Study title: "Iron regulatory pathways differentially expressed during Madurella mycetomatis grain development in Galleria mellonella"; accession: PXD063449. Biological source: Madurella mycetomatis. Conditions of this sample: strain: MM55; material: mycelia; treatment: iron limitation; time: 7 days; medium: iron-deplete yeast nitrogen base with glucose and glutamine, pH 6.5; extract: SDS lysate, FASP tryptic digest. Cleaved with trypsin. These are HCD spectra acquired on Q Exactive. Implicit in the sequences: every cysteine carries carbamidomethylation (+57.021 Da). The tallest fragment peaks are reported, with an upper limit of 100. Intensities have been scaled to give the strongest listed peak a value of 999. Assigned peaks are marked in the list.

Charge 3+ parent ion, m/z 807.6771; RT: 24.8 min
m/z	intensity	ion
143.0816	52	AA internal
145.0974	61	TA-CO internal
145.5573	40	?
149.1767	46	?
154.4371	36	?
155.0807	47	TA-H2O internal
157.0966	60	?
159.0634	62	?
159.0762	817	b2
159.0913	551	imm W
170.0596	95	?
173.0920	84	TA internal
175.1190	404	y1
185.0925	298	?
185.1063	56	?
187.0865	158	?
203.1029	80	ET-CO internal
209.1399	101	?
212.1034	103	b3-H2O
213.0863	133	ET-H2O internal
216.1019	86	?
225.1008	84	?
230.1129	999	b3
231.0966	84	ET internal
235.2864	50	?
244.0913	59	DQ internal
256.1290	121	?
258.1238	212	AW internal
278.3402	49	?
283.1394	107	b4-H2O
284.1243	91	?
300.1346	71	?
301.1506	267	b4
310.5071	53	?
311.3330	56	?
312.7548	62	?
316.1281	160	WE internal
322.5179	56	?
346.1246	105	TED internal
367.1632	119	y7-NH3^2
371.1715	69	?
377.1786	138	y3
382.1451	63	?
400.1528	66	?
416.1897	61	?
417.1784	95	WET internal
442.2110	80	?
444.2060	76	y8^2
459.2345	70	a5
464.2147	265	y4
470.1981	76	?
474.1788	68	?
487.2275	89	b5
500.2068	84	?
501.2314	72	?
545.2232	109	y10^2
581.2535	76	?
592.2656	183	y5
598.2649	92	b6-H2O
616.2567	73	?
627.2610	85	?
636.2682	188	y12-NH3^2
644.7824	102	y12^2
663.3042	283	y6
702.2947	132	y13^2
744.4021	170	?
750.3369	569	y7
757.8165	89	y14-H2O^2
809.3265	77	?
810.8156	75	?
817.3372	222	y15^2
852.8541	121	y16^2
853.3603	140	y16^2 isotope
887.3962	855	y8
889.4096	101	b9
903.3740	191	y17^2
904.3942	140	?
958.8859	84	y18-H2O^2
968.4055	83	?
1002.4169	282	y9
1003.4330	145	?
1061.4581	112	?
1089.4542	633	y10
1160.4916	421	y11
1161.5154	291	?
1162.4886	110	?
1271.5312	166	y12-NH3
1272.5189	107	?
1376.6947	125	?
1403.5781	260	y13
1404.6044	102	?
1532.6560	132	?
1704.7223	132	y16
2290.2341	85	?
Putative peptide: SAAAWETATEDQASDHSAQSSDR
Match confidence: secure, 99%
Alternatives: none close
Modifications: none
Elemental formula: C96H145N31O43
Calculated mass: 2420.0113 Da
Precursor mass error: -0.7 ppm
Matched intensity: 71%
Cleavages seen: 20 of 22
Organism: Madurella mycetomatis
Measured neutral mass: 2420.009 Da
Residues the ladder does not order: S1-A2, S21-D22